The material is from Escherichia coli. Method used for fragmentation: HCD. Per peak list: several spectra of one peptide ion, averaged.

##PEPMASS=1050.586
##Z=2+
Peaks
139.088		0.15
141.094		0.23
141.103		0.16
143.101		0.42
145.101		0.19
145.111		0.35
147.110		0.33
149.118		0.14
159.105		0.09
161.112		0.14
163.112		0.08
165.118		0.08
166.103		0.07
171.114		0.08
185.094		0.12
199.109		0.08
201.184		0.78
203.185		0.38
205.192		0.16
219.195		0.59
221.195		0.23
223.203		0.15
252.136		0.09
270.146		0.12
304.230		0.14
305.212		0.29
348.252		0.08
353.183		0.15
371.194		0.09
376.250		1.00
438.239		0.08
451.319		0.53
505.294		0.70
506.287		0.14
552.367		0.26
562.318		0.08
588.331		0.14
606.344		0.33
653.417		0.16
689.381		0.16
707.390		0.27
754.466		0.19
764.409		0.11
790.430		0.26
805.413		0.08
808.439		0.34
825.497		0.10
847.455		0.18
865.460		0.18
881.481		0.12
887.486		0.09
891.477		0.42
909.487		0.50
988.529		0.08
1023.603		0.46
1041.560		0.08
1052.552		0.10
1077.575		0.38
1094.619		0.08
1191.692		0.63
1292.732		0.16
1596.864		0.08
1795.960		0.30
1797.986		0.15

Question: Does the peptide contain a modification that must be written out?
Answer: Yes, it bears an iTRAQ 8-plex tag on the N-terminus and an iTRAQ 8-plex tag on K15.

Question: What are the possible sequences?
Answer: [iTRAQ8plex]-AETTTTPAPTATTTK[iTRAQ8plex]
P(correct): 99%
Other contenders: nothing close

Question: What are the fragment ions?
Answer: 171.11 = int(TP-28), 199.11 = int(TP), 252.14 = int(TPA-18), 270.15 = int(TPA), 305.21 = cleaved tag, 348.25 = a1, 371.19 = int(TTPA), 376.25 = b1, 438.24 = int(PAPTA), 451.32 = y1, 505.29 = b2, 552.37 = y2, 588.33 = b3-18, 606.34 = b3, 653.42 = y3, 689.38 = b4-18, 707.39 = b4, 754.47 = y4, 790.43 = b5-18, 808.44 = b5, 825.50 = y5, 881.48 = a6, 891.48 = b6-18, 909.49 = b6, 988.53 = b7-18, 1023.60 = y7, 1077.58 = b8, 1191.69 = y9, 1292.73 = y10

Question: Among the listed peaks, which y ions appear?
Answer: y1, y2, y3, y4, y5, y7, y9 and y10.

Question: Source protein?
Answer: Acid shock protein (asr, P36560), residues 22 to 36.

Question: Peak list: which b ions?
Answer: b1, b2, b3, b4, b5, b6 and b8.

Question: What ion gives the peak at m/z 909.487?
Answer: It is b6 at m/z 909.487: the first 6 residues (AETTTT), charge 1+.